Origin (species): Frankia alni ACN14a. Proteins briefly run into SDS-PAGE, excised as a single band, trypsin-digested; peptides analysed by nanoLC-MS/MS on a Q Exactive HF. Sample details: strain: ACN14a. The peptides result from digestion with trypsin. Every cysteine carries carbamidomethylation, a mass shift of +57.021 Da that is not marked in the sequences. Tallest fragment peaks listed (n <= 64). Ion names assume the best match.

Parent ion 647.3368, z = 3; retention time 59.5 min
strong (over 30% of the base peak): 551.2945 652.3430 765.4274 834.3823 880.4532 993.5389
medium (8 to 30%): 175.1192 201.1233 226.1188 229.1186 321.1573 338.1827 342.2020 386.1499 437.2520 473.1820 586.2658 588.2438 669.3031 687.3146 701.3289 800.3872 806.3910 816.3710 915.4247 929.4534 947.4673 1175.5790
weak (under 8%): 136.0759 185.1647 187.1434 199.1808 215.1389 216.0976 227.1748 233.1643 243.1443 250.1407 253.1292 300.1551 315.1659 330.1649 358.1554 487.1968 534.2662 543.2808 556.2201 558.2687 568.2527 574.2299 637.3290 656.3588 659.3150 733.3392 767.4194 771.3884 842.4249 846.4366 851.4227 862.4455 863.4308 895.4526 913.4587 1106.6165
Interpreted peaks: {"y1": 175.1192, "y2": 338.1827, "y3": 437.2520, "y4": 551.2945, "y5": 652.3430, "y6": 765.4274, "y7": 880.4532, "y8": 993.5389, "y9": 1106.6165, "b4": 487.1968, "b5": 574.2299, "b6": 687.3146, "b7": 834.3823, "b8": 947.4673, "b10": 1175.5790, "y2-NH3": 321.1573, "y4-NH3": 534.2662, "y7-H2O": 862.4455, "y7-NH3": 863.4308, "b5-H2O": 556.2201, "b6-H2O": 669.3031, "b7-H2O": 816.3710, "b8-H2O": 929.4534, "a6": 659.3150, "a7": 806.3910, "internal IT-CO": 187.1434, "internal LL-CO": 199.1808, "internal SL": 201.1233, "internal IT": 215.1389, "internal TN": 216.0976, "internal PQ": 226.1188, "internal LL": 227.1748, "internal LD": 229.1186, "internal TNV": 315.1659, "internal DIT": 330.1649, "internal LLD": 342.2020, "internal PQC": 386.1499, "internal PQCS": 473.1820, "internal PQCSL": 586.2658, "internal PQCSLF": 733.3392, "imm Y": 136.0759}
Rank 1: TPQCSLFLLDITNVYR
Match probability: 99%
Modifications: only the fixed ones
Formula: C87H138N22O26S
Calculated monoisotopic mass: 1938.9873 Da
Mass error: +0.6 ppm
Bonds covered: 12 of 15
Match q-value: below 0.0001
Organism: Frankia alni
Order taken from the database: T1-C4